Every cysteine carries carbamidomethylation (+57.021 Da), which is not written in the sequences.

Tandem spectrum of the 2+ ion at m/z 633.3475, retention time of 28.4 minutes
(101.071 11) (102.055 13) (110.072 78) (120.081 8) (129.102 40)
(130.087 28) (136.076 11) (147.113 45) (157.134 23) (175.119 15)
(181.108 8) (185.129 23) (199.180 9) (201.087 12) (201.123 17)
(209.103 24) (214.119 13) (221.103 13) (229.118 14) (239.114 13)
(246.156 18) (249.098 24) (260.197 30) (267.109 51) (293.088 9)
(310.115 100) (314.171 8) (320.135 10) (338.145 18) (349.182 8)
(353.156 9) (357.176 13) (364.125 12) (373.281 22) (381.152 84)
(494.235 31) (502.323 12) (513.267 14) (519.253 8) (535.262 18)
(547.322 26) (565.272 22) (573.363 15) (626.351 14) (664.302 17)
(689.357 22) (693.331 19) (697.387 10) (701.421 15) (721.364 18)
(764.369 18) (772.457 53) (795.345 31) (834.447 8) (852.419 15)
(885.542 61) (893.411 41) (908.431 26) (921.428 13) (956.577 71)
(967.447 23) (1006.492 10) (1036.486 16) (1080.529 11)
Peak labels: 147.11 y1, 260.20 y2, 373.28 y3, 502.32 y4, 573.36 y5, 701.42 y6, 772.46 y7, 885.54 y8, 956.58 y9, 547.32 y10 2+, 310.12 b2, 381.15 b3, 494.24 b4, 565.27 b5, 693.33 b6, 764.37 b7, 893.41 b8, 1006.49 b9, 129.10 y1-H2O, 130.09 y1-NH3, 353.16 a3, 157.13 internal-AL-CO, 181.11 internal-HA-CO, 185.13 internal-AL, 201.09 internal-AE, 209.10 internal-HA, 314.17 internal-AEL, 101.07 immonium Q, 102.06 immonium E, 110.07 immonium H
Leading candidate: [Carbamyl]-EHALAQAELLK (probable)
Modified residues: carbamylation on the N-terminus
Molecular formula: C55H92N16O18
Mass error: +2.3 ppm
Bonds covered: 10 of 10
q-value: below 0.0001
Taxon: Mus musculus

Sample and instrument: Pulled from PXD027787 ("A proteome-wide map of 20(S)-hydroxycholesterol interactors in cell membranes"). This sample is of Mus musculus origin. Sample conditions: strain: NIH3T3; material: cell lysate; extract: biotinylated 20(S)-hydroxycholesterol probe pulldown. The proteins were cleaved with trypsin. Fragmentation | HCD.